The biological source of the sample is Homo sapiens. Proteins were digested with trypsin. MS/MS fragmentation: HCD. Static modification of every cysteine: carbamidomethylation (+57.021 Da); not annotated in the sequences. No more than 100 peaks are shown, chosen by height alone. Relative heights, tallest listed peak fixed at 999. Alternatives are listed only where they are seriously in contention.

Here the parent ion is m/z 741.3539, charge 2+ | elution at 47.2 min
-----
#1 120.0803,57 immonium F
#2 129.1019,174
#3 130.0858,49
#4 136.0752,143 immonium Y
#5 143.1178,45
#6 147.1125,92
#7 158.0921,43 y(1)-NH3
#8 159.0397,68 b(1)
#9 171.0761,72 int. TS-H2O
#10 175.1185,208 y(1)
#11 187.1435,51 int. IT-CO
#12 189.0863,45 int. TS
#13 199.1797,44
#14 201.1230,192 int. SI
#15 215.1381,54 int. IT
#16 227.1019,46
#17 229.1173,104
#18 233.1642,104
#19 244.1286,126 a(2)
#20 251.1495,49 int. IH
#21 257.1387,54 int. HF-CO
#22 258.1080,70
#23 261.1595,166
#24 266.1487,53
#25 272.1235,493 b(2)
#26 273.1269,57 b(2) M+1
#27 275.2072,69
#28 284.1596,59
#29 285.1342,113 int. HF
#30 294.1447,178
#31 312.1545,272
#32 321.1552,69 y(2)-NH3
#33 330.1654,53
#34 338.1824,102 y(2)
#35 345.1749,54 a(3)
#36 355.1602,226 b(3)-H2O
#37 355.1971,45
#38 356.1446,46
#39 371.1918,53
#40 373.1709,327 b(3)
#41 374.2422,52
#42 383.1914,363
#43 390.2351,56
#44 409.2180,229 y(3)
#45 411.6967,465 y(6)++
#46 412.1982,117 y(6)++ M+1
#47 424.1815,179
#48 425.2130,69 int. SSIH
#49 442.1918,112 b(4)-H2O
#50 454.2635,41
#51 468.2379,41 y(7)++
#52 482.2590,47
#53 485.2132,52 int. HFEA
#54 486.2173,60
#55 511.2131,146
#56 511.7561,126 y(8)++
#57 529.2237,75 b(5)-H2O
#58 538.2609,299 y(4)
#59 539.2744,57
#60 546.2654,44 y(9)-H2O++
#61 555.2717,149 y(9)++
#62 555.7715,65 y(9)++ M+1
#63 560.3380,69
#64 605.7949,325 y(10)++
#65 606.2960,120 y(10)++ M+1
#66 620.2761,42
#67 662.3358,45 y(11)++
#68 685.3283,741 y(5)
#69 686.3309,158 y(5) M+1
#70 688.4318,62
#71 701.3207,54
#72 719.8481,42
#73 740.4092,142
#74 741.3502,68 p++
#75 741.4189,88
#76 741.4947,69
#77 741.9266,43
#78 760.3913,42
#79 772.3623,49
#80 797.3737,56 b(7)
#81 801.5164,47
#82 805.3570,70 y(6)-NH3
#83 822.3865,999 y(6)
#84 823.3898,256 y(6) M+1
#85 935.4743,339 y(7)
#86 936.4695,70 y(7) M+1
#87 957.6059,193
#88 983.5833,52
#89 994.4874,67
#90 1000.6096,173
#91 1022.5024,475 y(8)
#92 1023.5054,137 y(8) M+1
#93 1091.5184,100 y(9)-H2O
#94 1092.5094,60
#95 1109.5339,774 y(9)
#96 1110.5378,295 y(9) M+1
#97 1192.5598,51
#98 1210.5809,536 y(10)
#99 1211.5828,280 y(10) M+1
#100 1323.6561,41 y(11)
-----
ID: (+43.01)-DITSSIHFEAYR - 99%
Modified residues: carbamylation on the N-terminus; Molecular formula: C65H96N18O22; Mass error: -1.0 ppm; Explained intensity: 72%; Backbone bonds with an ion: 11 of 11; Taxon: Homo sapiens; Measured neutral mass: 1480.693 Da; Residues the ladder does not order: none